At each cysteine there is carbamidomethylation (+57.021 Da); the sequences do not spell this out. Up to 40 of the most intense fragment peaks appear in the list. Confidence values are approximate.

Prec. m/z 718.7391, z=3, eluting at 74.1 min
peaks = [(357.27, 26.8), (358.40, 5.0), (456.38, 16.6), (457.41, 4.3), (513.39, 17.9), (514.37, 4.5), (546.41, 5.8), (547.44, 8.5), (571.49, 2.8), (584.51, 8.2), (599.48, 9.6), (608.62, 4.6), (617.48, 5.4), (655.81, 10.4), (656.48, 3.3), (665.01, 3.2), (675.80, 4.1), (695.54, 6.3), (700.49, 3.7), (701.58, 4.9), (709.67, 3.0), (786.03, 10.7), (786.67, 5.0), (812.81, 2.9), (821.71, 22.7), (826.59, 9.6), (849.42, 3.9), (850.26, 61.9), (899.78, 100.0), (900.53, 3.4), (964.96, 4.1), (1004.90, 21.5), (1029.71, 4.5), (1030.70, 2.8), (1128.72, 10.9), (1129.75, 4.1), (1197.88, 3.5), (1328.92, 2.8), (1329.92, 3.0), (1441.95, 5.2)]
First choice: LLFENPSDIVSLIEAGVPIK
Confidence in the match: 0.99
Bonds covered: 11 of 19
Protein match: PTS system fructose-specific EIIB component (levE, P26380)
Residues: 82-101
Measured neutral mass: 2153.195 Da
Peptide ends: one end was not made by the enzyme
Residues the ladder does not order: L1-N5, P6-I9, P18-I19
Peak identities: 357.27 -> y3, 358.40 -> y3 iso1, 456.38 -> y4, 457.41 -> y4 iso1, 513.39 -> y5, 514.37 -> y5 iso1, 584.51 -> y6, 599.48 -> b5-H2O or b11-H2O++, 608.62 -> b11++, 617.48 -> b5, 665.01 -> b12++, 695.54 -> y7-H2O, 786.03 -> b14++, 821.71 -> b15++, 826.59 -> y8, 850.26 -> b16++, 899.78 -> b17++, 1004.90 -> b19++, 1029.71 -> b9, 1030.70 -> b9 iso1, 1128.72 -> b10, 1129.75 -> b10 iso1, 1328.92 -> b12, 1441.95 -> b13

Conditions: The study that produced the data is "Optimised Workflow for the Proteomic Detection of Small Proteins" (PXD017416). Species: Bacillus subtilis subsp. subtilis str. 168. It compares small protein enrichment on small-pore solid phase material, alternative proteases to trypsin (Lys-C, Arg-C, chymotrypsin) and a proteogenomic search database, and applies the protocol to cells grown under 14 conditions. Conditions of this sample: strain: 168 trp+; material: cells (intracellular proteins); extract: Lys-C digest; method: LTQ Orbitrap Elite, CID. The peptides come from proteins digested with trypsin. Peptide fragmentation: CID. Low-resolution MS/MS; allow 0.5 m/z on fragment masses.